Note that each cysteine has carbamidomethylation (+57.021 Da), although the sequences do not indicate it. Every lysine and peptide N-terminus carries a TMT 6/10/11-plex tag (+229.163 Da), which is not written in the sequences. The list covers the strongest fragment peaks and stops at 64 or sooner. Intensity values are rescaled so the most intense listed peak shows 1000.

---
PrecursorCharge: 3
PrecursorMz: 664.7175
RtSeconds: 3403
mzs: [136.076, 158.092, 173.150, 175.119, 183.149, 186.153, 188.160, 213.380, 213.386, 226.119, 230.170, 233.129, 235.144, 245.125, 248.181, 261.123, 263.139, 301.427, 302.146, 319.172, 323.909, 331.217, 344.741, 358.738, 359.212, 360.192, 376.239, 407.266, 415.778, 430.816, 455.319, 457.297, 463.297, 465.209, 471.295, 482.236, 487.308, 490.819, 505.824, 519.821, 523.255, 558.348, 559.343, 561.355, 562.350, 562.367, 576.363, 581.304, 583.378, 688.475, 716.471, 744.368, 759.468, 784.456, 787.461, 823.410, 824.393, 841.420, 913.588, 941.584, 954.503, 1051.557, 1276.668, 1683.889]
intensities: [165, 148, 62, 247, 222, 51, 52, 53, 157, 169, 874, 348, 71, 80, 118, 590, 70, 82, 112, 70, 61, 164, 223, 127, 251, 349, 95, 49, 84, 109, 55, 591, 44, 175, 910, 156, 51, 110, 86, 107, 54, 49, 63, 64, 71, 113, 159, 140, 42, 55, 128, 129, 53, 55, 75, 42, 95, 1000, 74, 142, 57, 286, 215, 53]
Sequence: EKPQPIPYVYGSR [99%]
Modified residues: only the fixed ones; Monoisotopic mass: 1991.1246 Da; Mass error: +3.0 ppm; Share of listed intensity explained: 74%; Cleavages seen: 11 of 12; Order not shown by the fragments: G11-S12
Peak annotations: 175.119 is y1; 319.172 is y3; 482.236 is y4; 581.304 is y5; 744.368 is y6; 841.420 is y7; 954.503 is y8; 1051.557 is y9; 1276.668 is y11; 359.212 is b1; 716.471 is b2; 358.738 is b2++; 407.266 is b3++; 941.584 is b4; 471.295 is b4++; 519.821 is b5++; 576.363 is b6++; 158.092 is y1-NH3; 245.125 is y2-NH3; 302.146 is y3-NH3; 465.209 is y4-NH3; 823.410 is y7-H2O; 824.393 is y7-NH3; 331.217 is a1; 688.475 is a2; 913.588 is a4; 226.119 is int PQ; 233.129 is int PY-CO; 235.144 is int YV-CO; 261.123 is int PY; 263.139 is int YV; 360.192 is int PYV; 455.319 is int KP; 523.255 is int PYVY; 583.378 is int KPQ; 136.076 is immonium Y; 230.170 is cleaved tag

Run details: Species: Mus musculus. Sample conditions: run type: fraction series; material: hippocampus; time: 12 months of age; extract: RIPA-insoluble fraction (8 M urea, 2% SDS); tmt mix: wild type and N40K transgenic; fraction: 15. Enzyme used for proteolysis: trypsin. Mass spectrometer: Q Exactive HF. Fragmentation method: HCD.